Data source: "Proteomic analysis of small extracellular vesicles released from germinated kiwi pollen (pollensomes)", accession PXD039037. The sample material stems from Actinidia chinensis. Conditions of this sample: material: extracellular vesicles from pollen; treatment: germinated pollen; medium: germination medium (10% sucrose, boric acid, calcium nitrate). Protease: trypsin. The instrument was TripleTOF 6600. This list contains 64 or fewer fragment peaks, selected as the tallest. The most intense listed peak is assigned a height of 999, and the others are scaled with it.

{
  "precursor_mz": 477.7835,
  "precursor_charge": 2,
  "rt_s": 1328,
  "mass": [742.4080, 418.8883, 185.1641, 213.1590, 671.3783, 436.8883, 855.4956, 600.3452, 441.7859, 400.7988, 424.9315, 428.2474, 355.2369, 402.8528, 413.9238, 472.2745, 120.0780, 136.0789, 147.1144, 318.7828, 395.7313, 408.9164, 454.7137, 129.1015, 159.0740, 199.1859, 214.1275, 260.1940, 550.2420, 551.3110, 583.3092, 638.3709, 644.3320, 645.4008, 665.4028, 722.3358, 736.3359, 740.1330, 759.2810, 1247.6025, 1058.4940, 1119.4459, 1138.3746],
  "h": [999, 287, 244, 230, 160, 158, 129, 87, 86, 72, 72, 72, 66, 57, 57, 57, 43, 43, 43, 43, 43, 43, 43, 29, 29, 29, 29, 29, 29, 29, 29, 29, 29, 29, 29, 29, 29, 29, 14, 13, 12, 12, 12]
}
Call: VLAAQPDLK, probability 0.99
Formula: C43H75N11O13
Monoisotopic mass: 953.5546 Da
Precursor mass error: -2.2 ppm
Bond coverage: 7 of 8
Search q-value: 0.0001
Species: Actinidia chinensis
Neutral mass: 953.552 Da
Order not shown by the fragments: P6-D7
Identified fragments:
147.1144,y1
260.1940,y2
472.2745,y4
600.3452,y5
671.3783,y6
742.4080,y7
855.4956,y8
428.2474,y8²⁺
213.1590,b2
355.2369,b4
129.1015,y1-H2O
583.3092,y5-NH3
185.1641,a2